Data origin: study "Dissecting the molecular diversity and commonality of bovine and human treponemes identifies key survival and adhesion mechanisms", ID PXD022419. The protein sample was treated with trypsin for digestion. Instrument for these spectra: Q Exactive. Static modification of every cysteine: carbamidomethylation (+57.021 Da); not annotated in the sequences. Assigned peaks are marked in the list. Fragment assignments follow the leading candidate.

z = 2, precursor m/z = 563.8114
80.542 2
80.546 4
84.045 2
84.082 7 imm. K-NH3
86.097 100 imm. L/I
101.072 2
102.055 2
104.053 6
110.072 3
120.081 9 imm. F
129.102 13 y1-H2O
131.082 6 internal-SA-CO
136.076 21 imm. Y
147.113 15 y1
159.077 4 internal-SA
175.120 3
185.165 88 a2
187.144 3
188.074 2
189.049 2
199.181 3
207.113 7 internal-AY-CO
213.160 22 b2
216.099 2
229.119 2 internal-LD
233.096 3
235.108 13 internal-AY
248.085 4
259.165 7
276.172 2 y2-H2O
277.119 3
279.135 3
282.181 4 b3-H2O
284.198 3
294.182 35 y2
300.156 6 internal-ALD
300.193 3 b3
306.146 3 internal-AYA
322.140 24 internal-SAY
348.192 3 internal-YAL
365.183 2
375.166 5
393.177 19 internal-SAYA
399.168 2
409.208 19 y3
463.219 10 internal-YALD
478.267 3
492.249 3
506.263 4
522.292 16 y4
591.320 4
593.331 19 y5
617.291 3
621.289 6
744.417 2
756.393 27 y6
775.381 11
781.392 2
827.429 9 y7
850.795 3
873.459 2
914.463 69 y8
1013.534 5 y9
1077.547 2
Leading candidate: LVSAYALDFK
Confidence: very strong, 99%
Mods: none; Error: +1.1 ppm; Share of listed intensity explained: 84%; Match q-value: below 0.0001; Residues the ladder does not order: none